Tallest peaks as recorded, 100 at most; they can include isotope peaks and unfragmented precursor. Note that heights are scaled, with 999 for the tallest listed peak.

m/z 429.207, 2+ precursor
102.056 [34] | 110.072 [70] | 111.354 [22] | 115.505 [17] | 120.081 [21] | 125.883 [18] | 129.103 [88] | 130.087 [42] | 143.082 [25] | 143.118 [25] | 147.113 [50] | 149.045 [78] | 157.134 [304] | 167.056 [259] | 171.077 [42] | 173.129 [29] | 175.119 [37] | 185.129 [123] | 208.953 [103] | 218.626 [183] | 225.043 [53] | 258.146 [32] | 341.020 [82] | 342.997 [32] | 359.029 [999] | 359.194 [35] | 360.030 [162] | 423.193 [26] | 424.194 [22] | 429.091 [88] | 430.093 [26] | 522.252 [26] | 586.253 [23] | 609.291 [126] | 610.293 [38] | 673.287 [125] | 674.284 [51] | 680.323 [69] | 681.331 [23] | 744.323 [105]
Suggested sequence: LASYM[Oxidation]EK
Estimated confidence: 99%
Elemental formula: C37H60N8O13S
Bonds covered: 5 of 6
Stretches of unproven order: M5-E6
Peak labels:
ion	m/z
E immonium	102.056
y_1-H2O	129.103
y_1-NH3	130.087
y_1	147.113
a_2	157.134
b_2	185.129
y_2-H2O	258.146
y_3-CH4SO	359.194
y_3	423.193
y_4	586.253
y_5-CH4SO	609.291
y_5-CH4SO M+1	610.293
y_5	673.287
y_5 M+1	674.284
y_6-CH4SO	680.323
y_6-CH4SO M+1	681.331
y_6	744.323

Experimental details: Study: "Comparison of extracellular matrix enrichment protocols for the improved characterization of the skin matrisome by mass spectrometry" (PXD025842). In terms of species, the sample is from Mus musculus. Sample details: material: back skin; extract: enzymatic decellularization (phospholipase A2). The sample was digested using trypsin. MS instrument: Q Exactive HF.